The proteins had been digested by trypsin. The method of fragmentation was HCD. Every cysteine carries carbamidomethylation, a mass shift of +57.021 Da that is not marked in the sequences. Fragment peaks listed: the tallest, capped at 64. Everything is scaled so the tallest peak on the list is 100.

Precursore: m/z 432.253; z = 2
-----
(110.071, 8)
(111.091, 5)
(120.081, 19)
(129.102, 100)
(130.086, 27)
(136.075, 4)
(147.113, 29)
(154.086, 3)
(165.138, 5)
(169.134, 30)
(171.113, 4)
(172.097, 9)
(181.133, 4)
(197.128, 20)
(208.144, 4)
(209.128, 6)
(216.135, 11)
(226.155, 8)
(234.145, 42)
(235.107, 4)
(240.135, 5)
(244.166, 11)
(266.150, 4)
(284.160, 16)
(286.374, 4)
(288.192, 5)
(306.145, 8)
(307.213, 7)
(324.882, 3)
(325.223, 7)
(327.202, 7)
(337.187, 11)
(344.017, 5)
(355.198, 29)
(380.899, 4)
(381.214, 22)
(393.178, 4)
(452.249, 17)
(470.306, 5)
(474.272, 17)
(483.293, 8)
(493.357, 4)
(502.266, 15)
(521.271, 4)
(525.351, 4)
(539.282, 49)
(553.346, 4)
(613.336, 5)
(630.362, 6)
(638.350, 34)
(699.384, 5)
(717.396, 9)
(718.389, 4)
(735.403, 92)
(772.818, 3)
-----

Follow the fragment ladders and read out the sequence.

The precursor at m/z 432.253, charge 2+, has a neutral mass of 862.491 Da.

Beginning at water plus a proton (19.018), read the y ions from the C-terminus:
y1 147.113: +128.095 = K
y2 234.145: +87.032 = S
y3 381.214: +147.069 = F
y4 452.249: +71.035 = A
y5 539.282: +87.033 = S
y6 638.350: +99.068 = V
y7 735.403: +97.053 = P
Going from the last y ion to the whole peptide (MH+): 128.10 = K

Here is the b series, read from the N-terminus and starting from a proton (1.007):
b2 226.155: +225.148 = a gap that could be K + P
b3 325.223: +99.068 = V
b5 483.293: +158.070 = a gap that could be A + S, or G + T
b6 630.362: +147.069 = F
b7 717.396: +87.034 = S
From: last b ion; to: whole peptide (MH+ - H2O); difference: 128.09 = K

KPVSAFSK is the matched peptide, and its calculated mass is 862.491 Da.

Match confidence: firm
Interpreted peaks: 120.081 (immonium F); 129.102 (y1-H2O); 130.086 (y1-NH3); 147.113 (y1); 169.134 (int(PV-CO)); 197.128 (int(PV)); 208.144 (b2-H2O); 209.128 (b2-NH3); 216.135 (y2-H2O); 226.155 (b2); 234.145 (y2); 235.107 (int(FS)); 266.150 (int(PVS-H2O)); 284.160 (int(PVS)); 306.145 (int(SAF)); 307.213 (b3-H2O); 325.223 (b3); 355.198 (int(PVSA)); 381.214 (y3); 393.178 (int(SAFS)); 452.249 (y4); 483.293 (b5); 502.266 (int(PVSAF)); 521.271 (y5-H2O); 539.282 (y5); 613.336 (b6-NH3); 630.362 (b6); 638.350 (y6); 699.384 (b7-H2O); 717.396 (b7); 735.403 (y7)